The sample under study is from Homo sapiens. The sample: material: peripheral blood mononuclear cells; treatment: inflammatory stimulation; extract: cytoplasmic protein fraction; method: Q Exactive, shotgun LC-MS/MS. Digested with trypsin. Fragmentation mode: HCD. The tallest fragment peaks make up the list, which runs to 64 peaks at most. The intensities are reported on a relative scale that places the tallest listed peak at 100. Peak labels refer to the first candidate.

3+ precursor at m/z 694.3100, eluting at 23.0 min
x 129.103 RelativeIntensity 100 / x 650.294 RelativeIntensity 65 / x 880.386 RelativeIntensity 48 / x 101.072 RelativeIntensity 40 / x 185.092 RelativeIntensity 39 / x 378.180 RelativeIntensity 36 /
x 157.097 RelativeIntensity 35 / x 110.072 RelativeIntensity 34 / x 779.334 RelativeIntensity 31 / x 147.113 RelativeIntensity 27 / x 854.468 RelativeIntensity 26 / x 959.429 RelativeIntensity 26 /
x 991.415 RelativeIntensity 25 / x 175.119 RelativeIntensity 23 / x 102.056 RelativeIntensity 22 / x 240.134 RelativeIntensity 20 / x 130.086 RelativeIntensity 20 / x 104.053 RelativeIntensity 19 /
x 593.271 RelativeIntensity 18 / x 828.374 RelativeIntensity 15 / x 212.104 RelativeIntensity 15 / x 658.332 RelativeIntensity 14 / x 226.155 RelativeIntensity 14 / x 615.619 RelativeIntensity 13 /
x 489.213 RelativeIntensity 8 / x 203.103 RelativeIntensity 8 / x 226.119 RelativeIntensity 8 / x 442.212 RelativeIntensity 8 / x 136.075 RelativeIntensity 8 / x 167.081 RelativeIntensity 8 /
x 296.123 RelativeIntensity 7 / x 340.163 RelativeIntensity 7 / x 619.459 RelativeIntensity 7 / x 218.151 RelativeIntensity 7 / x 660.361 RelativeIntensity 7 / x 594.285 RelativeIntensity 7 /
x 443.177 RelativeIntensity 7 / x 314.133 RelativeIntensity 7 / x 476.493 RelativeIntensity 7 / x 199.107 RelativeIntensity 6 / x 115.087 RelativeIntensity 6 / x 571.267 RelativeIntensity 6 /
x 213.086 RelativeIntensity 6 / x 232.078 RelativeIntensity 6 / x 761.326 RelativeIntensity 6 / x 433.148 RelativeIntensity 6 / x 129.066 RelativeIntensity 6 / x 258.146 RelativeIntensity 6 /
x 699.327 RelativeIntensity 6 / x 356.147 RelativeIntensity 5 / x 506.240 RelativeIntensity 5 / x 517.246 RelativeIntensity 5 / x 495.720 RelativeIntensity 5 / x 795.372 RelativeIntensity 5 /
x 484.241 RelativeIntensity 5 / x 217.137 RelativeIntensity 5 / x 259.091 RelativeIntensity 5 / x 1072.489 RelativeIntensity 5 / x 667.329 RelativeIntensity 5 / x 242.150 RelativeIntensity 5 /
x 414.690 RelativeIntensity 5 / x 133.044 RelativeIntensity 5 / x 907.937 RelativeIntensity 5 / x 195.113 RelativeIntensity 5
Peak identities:
y1-H2O 129.103
y6 650.294
y8 880.386
immonium Q 101.072
b2 185.092
y3 378.180
a2 157.097
y7 779.334
y1 147.113
b8 959.429
y9-H2O 991.415
immonium E 102.056
internal EK-H2O 240.134
y1-NH3 130.086
immonium M 104.053
y5 593.271
b7 828.374
y4-NH3 489.213
b2-H2O 167.081
b3-H2O 296.123
y2 218.151
b4 443.177
b3 314.133
b5 571.267
y7-H2O 761.326
internal GSQC[Carbamidomethyl] 433.148
internal EK 258.146
b6 699.327
internal PEE 356.147
y4 506.240
internal KQEM 517.246
internal PEEK 484.241
internal EE 259.091
b9 1072.489
b7 2+ 414.690
immonium C(cam) 133.044
Plausible peptides: {"SPEEKQEMLQ[Deamidated]TEGSQC[Carbamidomethyl]AK": "90%", "SPEEKQEMLQTEGSQC[Carbamidomethyl]AK picked at isotope +1": "5%"}
Deamidation and a 13C precursor both add about 1 Da.
Formula: C83H137N23O35S2
Precursor mass error: -0.3 ppm
Observed mass: 2079.908 Da
Residues whose order the peaks leave open: S1-P2